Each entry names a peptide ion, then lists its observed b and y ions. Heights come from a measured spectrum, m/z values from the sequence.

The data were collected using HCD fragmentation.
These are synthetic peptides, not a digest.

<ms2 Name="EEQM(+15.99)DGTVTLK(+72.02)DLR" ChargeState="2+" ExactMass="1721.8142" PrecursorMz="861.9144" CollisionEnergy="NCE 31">
<mz_array>175.12 259.09 288.20 403.23 603.35 668.84 706.23 716.43 817.48 906.35 916.55 1007.40 1017.59 1074.62 1189.64 1336.68</mz_array>
<intensity_array>100 45 51 41 40 3 3 20 52 10 30 3 22 21 8 3</intensity_array>
<ion>"y1" "b2" "y2" "y3" "y4" "y11(2+)" "b6" "y5" "y6" "b8" "y7" "b9" "y8" "y9" "y10" "y11"</ion>
</ms2>

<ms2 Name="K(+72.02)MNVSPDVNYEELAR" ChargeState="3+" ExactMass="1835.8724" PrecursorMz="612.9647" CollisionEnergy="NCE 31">
<mz_array>175.12 246.16 316.66 332.16 359.24 446.21 447.72 472.23 488.28 545.28 610.78 617.33 632.31 646.81 675.31 780.39 844.39 894.43 943.46 993.50 1057.50 1108.53 1205.58 1220.56</mz_array>
<intensity_array>100 20 4 54 53 49 10 11 79 46 8 77 42 7 4 75 27 81 8 15 9 3 5 2</intensity_array>
<ion>"y1" "y2" "b5(2+)" "b2" "y3" "b3" "y7(2+)" "b8(2+)" "y4" "b4" "b10(2+)" "y5" "b5" "y11(2+)" "b11(2+)" "y6" "b7" "y7" "b8" "y8" "b9" "y9" "y10" "b10"</ion>
</ms2>

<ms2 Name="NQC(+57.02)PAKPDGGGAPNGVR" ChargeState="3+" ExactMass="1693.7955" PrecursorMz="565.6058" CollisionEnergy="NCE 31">
<mz_array>175.12 243.11 271.66 274.19 331.21 350.17 364.20 403.14 450.22 498.75 500.19 541.74 542.30 562.79 571.23 598.31 613.34 646.84 699.32 726.85 784.41 796.38 899.43 911.40 996.49 1025.45 1124.58</mz_array>
<intensity_array>39 100 8 1 2 1 1 7 2 5 1 2 14 4 2 2 1 14 2 7 13 6 3 1 26 3 1</intensity_array>
<ion>"y1" "b2" "y5(2+)" "y2" "y3" "b6(2+)" "y8(2+)" "b3" "y10(2+)" "y11(2+)" "b4" "b11(2+)" "y5" "y12(2+)" "b5" "y13(2+)" "y6" "y14(2+)" "b6" "y15(2+)" "y9" "b7" "y10" "b8" "y11" "b10" "y12"</ion>
</ms2>